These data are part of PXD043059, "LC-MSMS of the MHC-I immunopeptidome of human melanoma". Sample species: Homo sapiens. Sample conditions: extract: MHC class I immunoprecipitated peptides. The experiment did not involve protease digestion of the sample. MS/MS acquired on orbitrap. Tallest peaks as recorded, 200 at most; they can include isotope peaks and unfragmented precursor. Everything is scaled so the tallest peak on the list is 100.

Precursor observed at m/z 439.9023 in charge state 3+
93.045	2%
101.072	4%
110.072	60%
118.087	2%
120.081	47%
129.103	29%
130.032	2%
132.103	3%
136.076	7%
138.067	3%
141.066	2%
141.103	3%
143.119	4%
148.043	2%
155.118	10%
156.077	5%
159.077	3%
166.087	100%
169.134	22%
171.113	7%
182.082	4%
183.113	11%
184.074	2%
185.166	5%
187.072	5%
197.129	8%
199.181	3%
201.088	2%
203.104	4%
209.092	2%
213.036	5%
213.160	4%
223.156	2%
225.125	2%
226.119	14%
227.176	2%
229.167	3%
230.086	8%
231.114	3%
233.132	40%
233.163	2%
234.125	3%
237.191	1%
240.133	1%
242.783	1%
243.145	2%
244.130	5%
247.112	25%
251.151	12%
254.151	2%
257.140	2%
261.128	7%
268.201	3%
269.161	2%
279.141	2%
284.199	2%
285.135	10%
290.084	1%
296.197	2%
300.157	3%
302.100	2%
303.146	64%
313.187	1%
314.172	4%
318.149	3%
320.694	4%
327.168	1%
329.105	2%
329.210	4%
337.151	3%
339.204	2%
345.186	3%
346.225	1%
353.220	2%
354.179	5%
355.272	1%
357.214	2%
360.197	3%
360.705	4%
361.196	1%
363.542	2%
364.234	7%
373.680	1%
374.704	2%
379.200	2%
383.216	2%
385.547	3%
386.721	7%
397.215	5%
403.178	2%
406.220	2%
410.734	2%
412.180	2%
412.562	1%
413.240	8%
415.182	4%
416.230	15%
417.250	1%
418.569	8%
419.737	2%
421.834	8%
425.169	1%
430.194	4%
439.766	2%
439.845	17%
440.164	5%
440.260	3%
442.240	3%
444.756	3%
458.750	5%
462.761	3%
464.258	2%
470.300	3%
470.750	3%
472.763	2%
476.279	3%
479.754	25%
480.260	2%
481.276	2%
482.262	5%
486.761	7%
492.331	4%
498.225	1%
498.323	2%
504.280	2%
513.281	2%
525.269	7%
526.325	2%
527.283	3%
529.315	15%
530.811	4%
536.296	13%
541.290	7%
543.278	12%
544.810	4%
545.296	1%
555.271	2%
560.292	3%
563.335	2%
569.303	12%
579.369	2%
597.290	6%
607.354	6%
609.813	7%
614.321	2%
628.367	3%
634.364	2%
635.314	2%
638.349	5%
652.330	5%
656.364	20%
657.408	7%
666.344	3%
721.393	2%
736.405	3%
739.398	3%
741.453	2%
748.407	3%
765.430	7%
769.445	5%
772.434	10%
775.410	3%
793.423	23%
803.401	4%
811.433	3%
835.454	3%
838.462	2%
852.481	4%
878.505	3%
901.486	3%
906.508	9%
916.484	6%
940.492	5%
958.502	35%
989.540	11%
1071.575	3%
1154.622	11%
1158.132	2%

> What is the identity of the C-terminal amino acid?
F = phenylalanine.

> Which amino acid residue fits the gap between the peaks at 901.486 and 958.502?
The spacing of 57.016 matches glycine (G), whose residue mass is 57.021.

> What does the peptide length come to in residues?
11 residues.

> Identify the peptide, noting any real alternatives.
VM(+15.99)IGEDKLIHF (almost certain)

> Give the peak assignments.
immonium H = 110.072, immonium F = 120.081, internal IG-CO = 143.119, internal GE-CO = 159.077, y1 = 166.087, internal IG = 171.113, b2-CH4SO = 183.113, internal GE = 187.072, internal LI-CO = 199.181, internal IH-CO = 223.156, internal LI = 227.176, internal M(+15.99)I-CO = 233.132, internal DK = 244.130, b2 = 247.112, internal IH = 251.151, internal M(+15.99)I = 261.128, y2-H2O = 285.135, b3-CH4SO = 296.197, internal IGE = 300.157, internal GED = 302.100, y2 = 303.146, internal M(+15.99)IG = 318.149, y5-NH3^2 = 320.694, y5^2 = 329.210, b4-CH4SO = 353.220, internal KLI = 355.272, internal DKL = 357.214, b3 = 360.197, internal LIH = 364.234, y6^2 = 386.721, internal IGED = 415.182, y3 = 416.230, parent-CH4SO^3 = 418.569, internal GEDK = 430.194, y7-H2O^2 = 442.240, internal DKLI = 470.300, y8-H2O^2 = 470.750, y8^2 = 479.754, y8^2 M+1 = 480.260, b5-CH4SO = 482.262, internal KLIH = 492.331, y4 = 529.315, y9^2 = 536.296, b6-CH4SO = 597.290, y10^2 = 609.813, y5 = 657.408, y6 = 772.434, y7 = 901.486, y8-H2O = 940.492, y8 = 958.502, y9 = 1071.575, y10-CH4SO = 1154.622

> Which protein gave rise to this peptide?
T-complex protein 1 subunit beta (CCT2, P78371), residues 352 to 362.